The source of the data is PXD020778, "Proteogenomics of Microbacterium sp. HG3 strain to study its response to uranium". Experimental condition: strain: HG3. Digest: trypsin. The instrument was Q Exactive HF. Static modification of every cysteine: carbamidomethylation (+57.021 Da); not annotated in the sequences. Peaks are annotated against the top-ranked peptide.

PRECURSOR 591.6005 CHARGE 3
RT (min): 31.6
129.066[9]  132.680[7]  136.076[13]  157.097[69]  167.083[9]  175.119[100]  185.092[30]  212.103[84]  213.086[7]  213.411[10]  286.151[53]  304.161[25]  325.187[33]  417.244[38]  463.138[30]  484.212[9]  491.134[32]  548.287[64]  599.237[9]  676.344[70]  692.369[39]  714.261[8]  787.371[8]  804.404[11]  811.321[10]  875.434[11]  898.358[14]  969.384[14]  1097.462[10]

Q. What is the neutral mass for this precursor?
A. 1771.780 Da, obtained as 3 × (m/z − 1.00728).

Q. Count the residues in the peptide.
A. The peptide is 15 residues long.

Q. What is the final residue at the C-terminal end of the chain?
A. R, that is, arginine.

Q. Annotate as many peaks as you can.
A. 175.119 [y1 +R]; 304.161 [y2 +E]; 417.244 [y3 +L]; 548.287 [y4 +M]; 676.344 [y5 +Q]; 804.404 [y6 +Q]; 875.434 [y7 +A]; 185.092 [b2 +SP]; 898.358 [b8]; 969.384 [b9 +A]; 286.151 [y2-H2O]; 787.371 [y6-NH3]; 167.083 [b2-H2O]; 157.097 [a2]; 213.086 [internal PD]; 484.212 [internal PDDR]

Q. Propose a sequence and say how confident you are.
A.
1. SPDDRPDDAQQMLER - 99%

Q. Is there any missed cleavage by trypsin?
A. Missed sites: 0.